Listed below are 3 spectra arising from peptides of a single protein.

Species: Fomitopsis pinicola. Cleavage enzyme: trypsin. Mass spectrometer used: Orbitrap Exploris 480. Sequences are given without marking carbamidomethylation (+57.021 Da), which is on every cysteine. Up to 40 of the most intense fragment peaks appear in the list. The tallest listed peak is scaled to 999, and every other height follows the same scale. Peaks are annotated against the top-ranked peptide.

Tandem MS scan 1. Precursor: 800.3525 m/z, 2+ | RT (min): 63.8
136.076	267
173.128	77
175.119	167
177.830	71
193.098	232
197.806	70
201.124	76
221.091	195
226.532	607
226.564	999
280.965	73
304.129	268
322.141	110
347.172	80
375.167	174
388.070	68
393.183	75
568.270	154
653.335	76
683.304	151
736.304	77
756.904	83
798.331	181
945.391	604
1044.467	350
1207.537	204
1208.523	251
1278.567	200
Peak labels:
- y1 +R, 175.119
- y4 +TYE, 568.270
- y5 +D, 683.304
- y6 +D, 798.331
- y7 +F, 945.391
- y8 +V, 1044.467
- y9 +Y, 1207.537
- y10 +A, 1278.567
- b2 +GY, 221.091
- b3 +T, 322.141
- b4 +A, 393.183
- b3-18, 304.129
- b4-18, 375.167
- a2, 193.098
- imm. Y, 136.076
Call: GYTAYVFDDTYER (very strong)

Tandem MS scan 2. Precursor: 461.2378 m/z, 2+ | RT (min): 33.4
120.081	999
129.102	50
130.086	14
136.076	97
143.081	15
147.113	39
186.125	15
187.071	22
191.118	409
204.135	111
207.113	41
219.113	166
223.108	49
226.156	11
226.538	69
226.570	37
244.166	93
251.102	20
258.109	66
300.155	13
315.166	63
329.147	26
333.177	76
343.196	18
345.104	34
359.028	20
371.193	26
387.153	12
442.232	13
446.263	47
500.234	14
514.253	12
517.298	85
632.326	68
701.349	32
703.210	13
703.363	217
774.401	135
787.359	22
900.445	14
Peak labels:
- y1 +K, 147.113
- y2 +G, 204.135
- y3 +E, 333.177
- y4 +L, 446.263
- y5 +A, 517.298
- y6 +D, 632.326
- y7 +A, 703.363
- y8 +A, 774.401
- b2 +FA, 219.113
- y1-18, 129.102
- y1-17, 130.086
- y2-18, 186.125
- y3-18, 315.166
- a2, 191.118
- int. AA, 143.081
- int. AD, 187.071
- int. AAD, 258.109
- int. DAL, 300.155
- int. AADA, 329.147
- int. ADAL, 371.193
- imm. F, 120.081
Call: FAADALEGK (very strong)

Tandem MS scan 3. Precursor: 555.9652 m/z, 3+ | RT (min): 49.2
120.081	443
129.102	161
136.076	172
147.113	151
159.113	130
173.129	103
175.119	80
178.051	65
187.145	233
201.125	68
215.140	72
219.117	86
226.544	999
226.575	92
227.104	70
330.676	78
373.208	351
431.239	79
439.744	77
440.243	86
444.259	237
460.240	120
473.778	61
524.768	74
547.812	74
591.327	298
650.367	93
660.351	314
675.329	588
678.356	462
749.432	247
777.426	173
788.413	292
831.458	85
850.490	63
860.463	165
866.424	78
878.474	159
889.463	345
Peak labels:
- y1 +K, 147.113
- y3 +PE, 373.208
- y4 +S, 460.240
- y6 +SQ, 675.329
- y7 +L, 788.413
- y8 +T, 889.463
- b4, 444.259
- b5 +F, 591.327
- b6 +S, 678.356
- b7 +V, 777.426
- b8 +T, 878.474
- b8^2, 439.744
- y1-18, 129.102
- b6-18, 660.351
- b6-18^2, 330.676
- b8-18, 860.463
- a7, 749.432
- int. SL-28, 173.129
- int. TL-28, 187.145
- int. SL, 201.125
- int. TL, 215.140
- int. PE, 227.104
- imm. F, 120.081
- b8^2 isotope, 440.243
Call: RSSLFSVTLSQSPEK (very strong)

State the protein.
Dipeptidyl-peptidase V (FOMPIDRAFT_96641, S8EPY5, Fomitopsis schrenkii).

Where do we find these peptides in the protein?
GYTAYVFDDTYER (175-187), RSSLFSVTLSQSPEK (197-211), FAADALEGK (446-454).

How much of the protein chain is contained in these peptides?
5% (37 of 723 residues).